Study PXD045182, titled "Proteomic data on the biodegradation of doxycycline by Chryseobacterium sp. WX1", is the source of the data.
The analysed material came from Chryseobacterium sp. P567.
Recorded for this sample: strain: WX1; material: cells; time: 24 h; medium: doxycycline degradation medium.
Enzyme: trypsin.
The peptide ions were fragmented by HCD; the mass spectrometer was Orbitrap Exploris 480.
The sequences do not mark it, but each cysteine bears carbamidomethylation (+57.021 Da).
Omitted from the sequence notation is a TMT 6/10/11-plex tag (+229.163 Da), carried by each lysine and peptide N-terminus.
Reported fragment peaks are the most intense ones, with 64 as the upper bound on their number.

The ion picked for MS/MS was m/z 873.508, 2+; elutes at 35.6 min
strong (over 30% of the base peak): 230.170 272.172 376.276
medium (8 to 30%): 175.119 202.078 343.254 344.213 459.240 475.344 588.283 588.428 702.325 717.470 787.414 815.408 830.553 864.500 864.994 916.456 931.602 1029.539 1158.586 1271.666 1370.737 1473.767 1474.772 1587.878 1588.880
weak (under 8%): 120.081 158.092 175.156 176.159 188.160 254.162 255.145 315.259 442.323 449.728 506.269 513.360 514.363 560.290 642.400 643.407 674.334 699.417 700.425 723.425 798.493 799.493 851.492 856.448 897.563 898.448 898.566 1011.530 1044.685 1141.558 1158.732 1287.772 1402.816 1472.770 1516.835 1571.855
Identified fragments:
- y1+ +K, 376.276
- y2+ +V, 475.344
- y3+ +L, 588.428
- y4+ +E, 717.470
- y5+ +I, 830.553
- y6+ +T, 931.602
- y7+ +L, 1044.685
- y8+ +N, 1158.732
- y9+ +E, 1287.772
- b1+ +N, 344.213
- b2+ +D, 459.240
- b3+ +E, 588.283
- b4+ +N, 702.325
- b5+ +L, 815.408
- b6+ +T, 916.456
- b7+ +I, 1029.539
- b8+ +E, 1158.586
- b9+ +L, 1271.666
- b10+ +V, 1370.737
- b6-H2O+, 898.448
- b7-H2O+, 1011.530
- b8-NH3+, 1141.558
- a3+, 560.290
- a4+, 674.334
- a5+, 787.414
- precursor-H2O++, 864.500
- precursor-NH3++, 864.994
- whole tag, 230.170
Match: NDENLTIELVK
Match probability: 0.99
Mods: only the fixed ones
Monoisotopic mass: 1744.9977 Da
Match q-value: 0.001
Precursor neutral mass: 1745.001 Da
Order taken from the database: none